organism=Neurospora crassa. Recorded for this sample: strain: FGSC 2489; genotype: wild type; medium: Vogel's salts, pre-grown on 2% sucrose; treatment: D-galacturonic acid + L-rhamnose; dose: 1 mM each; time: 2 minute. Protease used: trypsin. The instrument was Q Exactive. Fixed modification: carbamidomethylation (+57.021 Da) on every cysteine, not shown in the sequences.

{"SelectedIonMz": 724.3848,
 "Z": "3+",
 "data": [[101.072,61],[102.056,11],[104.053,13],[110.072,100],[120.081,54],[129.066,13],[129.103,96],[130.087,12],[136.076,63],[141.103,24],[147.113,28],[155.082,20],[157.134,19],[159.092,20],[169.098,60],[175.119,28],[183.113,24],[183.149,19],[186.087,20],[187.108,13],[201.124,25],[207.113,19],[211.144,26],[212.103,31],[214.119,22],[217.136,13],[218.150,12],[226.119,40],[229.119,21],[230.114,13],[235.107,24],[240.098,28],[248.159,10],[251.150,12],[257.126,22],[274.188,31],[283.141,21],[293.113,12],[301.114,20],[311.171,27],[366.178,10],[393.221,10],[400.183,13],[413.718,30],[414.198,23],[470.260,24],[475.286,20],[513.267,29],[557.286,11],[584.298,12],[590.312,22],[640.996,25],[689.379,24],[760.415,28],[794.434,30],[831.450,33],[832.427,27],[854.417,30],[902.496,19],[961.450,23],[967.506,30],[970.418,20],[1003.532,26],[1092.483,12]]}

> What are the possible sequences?
LDGQVATQQQVTAAAVDNLTK, 0.99

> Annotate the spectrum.
mz,ion
101.072,Imm-Q
129.103,y1-H2O
130.087,y1-NH3
147.113,y1
201.124,a2
214.119,internal AAA
229.119,b2
248.159,y2
301.114,internal DGQ
400.183,internal DGQV
414.198,b4
475.286,y4
513.267,b5
584.298,b6
590.312,y5
689.379,y6
760.415,y7
794.434,y15²⁺
831.450,y8
902.496,y9
1003.532,y10

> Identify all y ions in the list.
y1, y2, y4, y5, y6, y7, y8, y9, y10 and y15.